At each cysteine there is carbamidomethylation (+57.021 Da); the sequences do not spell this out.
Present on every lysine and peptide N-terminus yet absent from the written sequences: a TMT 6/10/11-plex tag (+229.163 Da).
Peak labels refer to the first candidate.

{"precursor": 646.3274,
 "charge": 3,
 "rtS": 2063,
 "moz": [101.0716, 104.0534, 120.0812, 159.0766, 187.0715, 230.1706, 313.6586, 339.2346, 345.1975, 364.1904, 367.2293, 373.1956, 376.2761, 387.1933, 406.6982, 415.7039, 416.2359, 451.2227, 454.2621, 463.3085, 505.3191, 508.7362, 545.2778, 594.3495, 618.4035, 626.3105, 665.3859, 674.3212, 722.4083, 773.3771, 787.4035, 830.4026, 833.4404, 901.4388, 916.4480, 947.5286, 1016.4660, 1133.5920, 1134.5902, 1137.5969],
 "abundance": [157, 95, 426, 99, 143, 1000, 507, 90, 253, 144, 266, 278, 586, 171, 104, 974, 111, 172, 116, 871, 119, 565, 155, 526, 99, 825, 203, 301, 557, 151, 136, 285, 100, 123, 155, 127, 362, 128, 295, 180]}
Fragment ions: 376.2761 = y1 +K, 463.3085 = y2 +S, 594.3495 = y3 +M, 665.3859 = y4 +A, 722.4083 = y5 +G, 367.2293 = b1 +H, 454.2621 = b2 +S, 626.3105 = b4 +GD, 313.6586 = b4^2, 773.3771 = b5 +F, 387.1933 = b5^2, 830.4026 = b6 +G, 415.7039 = b6^2, 901.4388 = b7 +A, 451.2227 = b7^2, 1016.4660 = b8 +D, 508.7362 = b8^2, 833.4404 = y6-NH3, 545.2778 = y9-H2O^2, 406.6982 = b6-H2O^2, 339.2346 = a1, 159.0766 = int. AD-CO, 187.0715 = int. AD, 101.0716 = Q immonium, 104.0534 = M immonium, 120.0812 = F immonium, 230.1706 = tag ion
First choice: HSGDFGADAQGAMSK (secure)
PTMs: only the fixed ones
Theoretical neutral mass: 1935.9515 Da
Precursor error: +4.6 ppm
Matched intensity: 81%
Organism: Mus musculus

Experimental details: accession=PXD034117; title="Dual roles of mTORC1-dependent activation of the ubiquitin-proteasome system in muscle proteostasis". The sample analysed here came from Mus musculus. Sample details: material: skeletal muscle. The proteins underwent trypsin digestion. Source instrument: Q Exactive HF.